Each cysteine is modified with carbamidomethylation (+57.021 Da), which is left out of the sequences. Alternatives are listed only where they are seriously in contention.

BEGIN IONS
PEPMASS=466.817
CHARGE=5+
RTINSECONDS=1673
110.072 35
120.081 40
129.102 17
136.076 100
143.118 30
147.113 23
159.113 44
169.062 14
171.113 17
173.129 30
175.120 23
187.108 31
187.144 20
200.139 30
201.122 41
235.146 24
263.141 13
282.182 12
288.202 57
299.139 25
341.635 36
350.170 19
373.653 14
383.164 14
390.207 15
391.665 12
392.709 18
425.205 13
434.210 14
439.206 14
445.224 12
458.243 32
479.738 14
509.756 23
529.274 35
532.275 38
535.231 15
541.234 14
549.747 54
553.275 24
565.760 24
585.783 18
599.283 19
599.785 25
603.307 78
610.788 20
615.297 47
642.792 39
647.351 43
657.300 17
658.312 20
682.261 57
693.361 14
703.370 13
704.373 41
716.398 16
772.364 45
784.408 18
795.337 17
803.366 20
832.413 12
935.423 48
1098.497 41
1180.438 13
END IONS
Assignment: EHGHFSSLSQDSAYHSGIQSR 99%
PTMs: none
Elemental formula: C98H144N32O35
Monoisotopic mass: 2329.0472 Da
Backbone bonds with an ion: 9 of 20
Protein's organism: Homo sapiens
Neutral mass: 2329.049 Da
Order taken from the database: E1-S7, S9-Q10, A13-Y14, S16-I18, Q19-S20
Peak assignments: imm. H = 110.072; imm. F = 120.081; imm. Y = 136.076; y1 = 175.120; b8(3+) = 299.139; y3 = 390.207; b7(2+) = 391.665; y7(2+) = 392.709; b8-H2O(2+) = 439.206; y9(2+) = 509.756; y10(2+) = 553.275; y11(2+) = 610.788; y6 = 647.351; y7 = 784.408

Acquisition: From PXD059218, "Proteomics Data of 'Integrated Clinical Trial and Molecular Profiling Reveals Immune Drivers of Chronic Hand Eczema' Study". Taxonomy: Homo sapiens. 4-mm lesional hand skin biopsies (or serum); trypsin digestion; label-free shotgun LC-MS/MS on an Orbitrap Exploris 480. Sample conditions: material: skin. The digest was prepared with trypsin. Run on Orbitrap Exploris 480, fragmented with HCD.